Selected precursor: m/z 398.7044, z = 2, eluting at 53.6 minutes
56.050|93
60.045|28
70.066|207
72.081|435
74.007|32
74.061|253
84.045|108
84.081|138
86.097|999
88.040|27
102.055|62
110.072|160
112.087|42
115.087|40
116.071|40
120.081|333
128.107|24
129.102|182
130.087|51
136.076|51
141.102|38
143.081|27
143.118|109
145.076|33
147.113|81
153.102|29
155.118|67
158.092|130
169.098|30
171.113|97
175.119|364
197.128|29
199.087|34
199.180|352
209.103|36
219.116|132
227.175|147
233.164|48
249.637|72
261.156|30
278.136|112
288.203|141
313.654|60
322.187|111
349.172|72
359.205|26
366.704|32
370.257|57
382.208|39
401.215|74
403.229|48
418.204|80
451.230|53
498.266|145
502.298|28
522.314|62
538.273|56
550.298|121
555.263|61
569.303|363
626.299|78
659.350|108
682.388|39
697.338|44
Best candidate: VAAHQDR
Confidence: confident
Close rivals: none
Mods: none
Molecular formula: C32H53N13O11
Calculated mass: 795.3987 Da
Error: -5.6 ppm
Bond coverage: 5 of 6
Source protein: Spectrin alpha chain, non-erythrocytic 1 (Sptan1, P16546)
Residues: 727-733
Organism: Mus musculus
Observed mass: 795.394 Da
Cleavage: one end was not made by the enzyme
Order not fixed by the main ion series: Q5-D6
Assignments: [(72.081, "immonium V"), (84.045, "immonium Q-NH3"), (88.040, "immonium D"), (110.072, "immonium H"), (112.087, "immonium R-NH3"), (143.118, "a2"), (153.102, "b2-H2O"), (158.092, "y1-NH3"), (171.113, "b2"), (175.119, "y1"), (278.136, "y4^2"), (313.654, "y5^2"), (349.172, "y6^2"), (418.204, "y3"), (555.263, "y4"), (626.299, "y5"), (697.338, "y6")]

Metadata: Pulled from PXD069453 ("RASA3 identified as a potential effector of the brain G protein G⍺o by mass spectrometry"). organism=Mus musculus. Sample conditions: material: whole brain lysate immunoprecipitate; treatment: anti-Gαo IP, GTPγS; dose: 100 µM nucleotide; extract: gel plug in-gel tryptic digest. Protein cleavage by trypsin. Run on Q Exactive Plus, fragmented with HCD.